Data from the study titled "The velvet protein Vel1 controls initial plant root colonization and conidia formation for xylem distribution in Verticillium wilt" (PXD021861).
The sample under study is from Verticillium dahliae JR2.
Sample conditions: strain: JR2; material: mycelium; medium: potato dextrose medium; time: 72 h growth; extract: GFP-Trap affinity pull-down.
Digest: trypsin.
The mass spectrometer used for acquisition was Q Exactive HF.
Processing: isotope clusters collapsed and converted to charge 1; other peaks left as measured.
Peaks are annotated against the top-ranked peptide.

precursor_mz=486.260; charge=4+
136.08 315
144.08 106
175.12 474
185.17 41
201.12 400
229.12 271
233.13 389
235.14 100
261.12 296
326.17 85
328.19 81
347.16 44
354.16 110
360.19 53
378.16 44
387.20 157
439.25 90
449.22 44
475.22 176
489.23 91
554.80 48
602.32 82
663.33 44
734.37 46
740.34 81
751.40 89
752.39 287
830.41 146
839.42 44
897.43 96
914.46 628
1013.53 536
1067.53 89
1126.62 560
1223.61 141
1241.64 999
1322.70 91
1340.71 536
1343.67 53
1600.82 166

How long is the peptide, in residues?
Its length is 16 residues.

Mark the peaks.
  175.12 y1
  387.20 y3
  751.40 y6
  914.46 y7
  1013.53 y8
  1126.62 y9
  1241.64 y10
  1340.71 y11
  752.39 y12^2+
  1600.82 y13
  229.12 b2
  439.25 b4
  602.32 b5
  663.33 y5-NH3
  734.37 y6-NH3
  897.43 y7-NH3
  449.22 y7-NH3^2+
  554.80 y9-H2O^2+
  1223.61 y10-H2O
  1322.70 y11-H2O
  201.12 a2
  233.13 PY-CO internal
  261.12 PY internal
  326.17 DLP internal
  328.19 VDL internal
  360.19 PYV internal
  378.16 YVD internal
  475.22 PYVD internal
  489.23 DLPY internal
  136.08 imm(Y)

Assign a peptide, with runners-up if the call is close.
LDLPYVDLVYAHRPDR
Posterior probability: 99%

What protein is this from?
NADP-dependent oxidoreductase domain-containing protein (VDGE_08562, A0A444S4C7), residues 124 to 139 (other genes whose proteins hold it: 1).

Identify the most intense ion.
The ion observed at m/z 1241.64 is y10. It represents the last 10 residues (DLVYAHRPDR), charge 1+.

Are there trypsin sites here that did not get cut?
Count: 0.

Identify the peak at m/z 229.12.
For m/z 229.12, the assignment is b2: the first 2 residues (LD), charge 1+.